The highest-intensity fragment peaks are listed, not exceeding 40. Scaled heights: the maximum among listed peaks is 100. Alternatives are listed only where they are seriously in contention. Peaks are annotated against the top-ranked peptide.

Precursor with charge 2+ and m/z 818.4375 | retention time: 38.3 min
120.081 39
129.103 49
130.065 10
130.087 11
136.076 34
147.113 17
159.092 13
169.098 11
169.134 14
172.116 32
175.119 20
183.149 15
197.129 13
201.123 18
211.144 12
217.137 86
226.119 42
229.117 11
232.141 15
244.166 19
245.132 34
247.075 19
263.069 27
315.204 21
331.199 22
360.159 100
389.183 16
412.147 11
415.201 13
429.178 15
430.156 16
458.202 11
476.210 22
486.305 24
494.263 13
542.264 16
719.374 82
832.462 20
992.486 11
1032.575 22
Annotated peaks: 129.103 -> y1-H2O, 130.087 -> y1-NH3, 136.076 -> Imm-Y, 147.113 -> y1, 183.149 -> int(LP-CO), 201.123 -> int(LS), 211.144 -> int(LP), 217.137 -> a2, 226.119 -> int(PQ), 229.117 -> int(ID), 244.166 -> y2, 245.132 -> b2, 247.075 -> int(DM), 331.199 -> y3, 360.159 -> b3, 389.183 -> int(PQY), 494.263 -> y4, 719.374 -> y6, 832.462 -> y7, 1032.575 -> y9
Assignment: MIDMLSLLPQYSPK - fairly high, 90%
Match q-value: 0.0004 | Taxon: Nitrospira moscoviensis | Neutral mass: 1634.860 Da | Order not fixed by the main ion series: M1-I2, M4-L5, S6-L7, P9-Q10

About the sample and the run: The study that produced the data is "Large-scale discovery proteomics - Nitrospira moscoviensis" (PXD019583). The sample comes from Nitrospira moscoviensis. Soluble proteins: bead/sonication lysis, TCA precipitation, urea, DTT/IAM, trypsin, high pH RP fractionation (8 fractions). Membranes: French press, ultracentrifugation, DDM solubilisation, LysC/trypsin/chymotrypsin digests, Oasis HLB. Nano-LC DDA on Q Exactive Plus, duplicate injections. The digest was prepared with trypsin.